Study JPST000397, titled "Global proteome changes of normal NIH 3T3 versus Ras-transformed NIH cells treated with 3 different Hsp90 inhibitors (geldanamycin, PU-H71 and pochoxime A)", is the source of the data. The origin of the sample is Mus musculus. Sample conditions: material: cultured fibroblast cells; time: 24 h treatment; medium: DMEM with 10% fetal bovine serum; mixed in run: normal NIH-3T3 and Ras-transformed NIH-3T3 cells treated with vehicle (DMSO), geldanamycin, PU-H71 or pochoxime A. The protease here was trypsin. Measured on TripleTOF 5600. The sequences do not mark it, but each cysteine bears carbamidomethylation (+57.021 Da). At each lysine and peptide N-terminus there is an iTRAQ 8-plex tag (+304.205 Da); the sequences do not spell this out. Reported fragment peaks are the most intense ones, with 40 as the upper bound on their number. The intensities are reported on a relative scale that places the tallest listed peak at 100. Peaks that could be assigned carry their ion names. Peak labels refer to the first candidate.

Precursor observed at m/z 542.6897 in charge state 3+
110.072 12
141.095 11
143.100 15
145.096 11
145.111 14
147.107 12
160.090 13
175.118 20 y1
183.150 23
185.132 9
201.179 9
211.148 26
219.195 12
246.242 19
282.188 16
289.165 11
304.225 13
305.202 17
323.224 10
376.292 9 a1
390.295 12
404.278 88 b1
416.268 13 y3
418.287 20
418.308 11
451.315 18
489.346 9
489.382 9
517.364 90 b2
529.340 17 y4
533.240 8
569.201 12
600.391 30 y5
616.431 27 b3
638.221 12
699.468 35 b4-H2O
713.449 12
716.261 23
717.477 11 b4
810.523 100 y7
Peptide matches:
- VLVTVPLAILQR (confident, 99%)
Monoisotopic mass: 1625.0547 Da; Matched intensity: 52%; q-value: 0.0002; Precursor neutral mass: 1625.047 Da; Residues whose order the peaks leave open: P6-L7, L10-Q11